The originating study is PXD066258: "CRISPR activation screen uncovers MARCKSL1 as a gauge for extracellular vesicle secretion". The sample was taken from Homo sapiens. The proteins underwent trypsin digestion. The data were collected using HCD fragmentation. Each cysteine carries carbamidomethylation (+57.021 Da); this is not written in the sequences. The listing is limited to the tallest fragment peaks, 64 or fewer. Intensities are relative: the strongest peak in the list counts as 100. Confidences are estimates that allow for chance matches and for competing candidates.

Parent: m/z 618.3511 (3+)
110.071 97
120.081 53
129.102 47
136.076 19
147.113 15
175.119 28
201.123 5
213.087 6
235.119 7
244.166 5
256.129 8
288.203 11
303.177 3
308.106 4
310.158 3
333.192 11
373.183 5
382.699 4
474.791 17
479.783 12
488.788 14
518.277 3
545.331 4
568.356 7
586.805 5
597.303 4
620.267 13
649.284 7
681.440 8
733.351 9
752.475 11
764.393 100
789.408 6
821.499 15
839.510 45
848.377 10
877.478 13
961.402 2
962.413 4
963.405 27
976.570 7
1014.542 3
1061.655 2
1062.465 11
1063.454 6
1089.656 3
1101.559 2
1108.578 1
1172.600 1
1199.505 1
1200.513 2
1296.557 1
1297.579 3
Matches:
#1 ARQVLIASHLPSYELR (near certain)
Modifications: none
Chemical formula: C83H137N25O23
Calculated monoisotopic mass: 1852.0319 Da
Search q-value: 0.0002
From protein: Acetyl-CoA carboxylase 1 (ACACA, Q13085)
Protein positions: 1081-1096
Protein's organism: Homo sapiens
Order not fixed by the main ion series: A1-L5, P11-E14
Fragment ions: [(110.071, "H immonium"), (136.076, "Y immonium"), (175.119, "y1+"), (288.203, "y2+"), (382.699, "y6++"), (479.783, "b9-H2O++"), (488.788, "b9++"), (545.331, "b10++"), (568.356, "b5+"), (586.805, "y10++"), (681.440, "b6+"), (752.475, "b7+"), (764.393, "y6+"), (821.499, "b8-H2O+"), (839.510, "b8+"), (877.478, "y7+"), (976.570, "b9+"), (1014.542, "y8+"), (1061.655, "a10+"), (1089.656, "b10+"), (1101.559, "y9+"), (1172.600, "y10+")]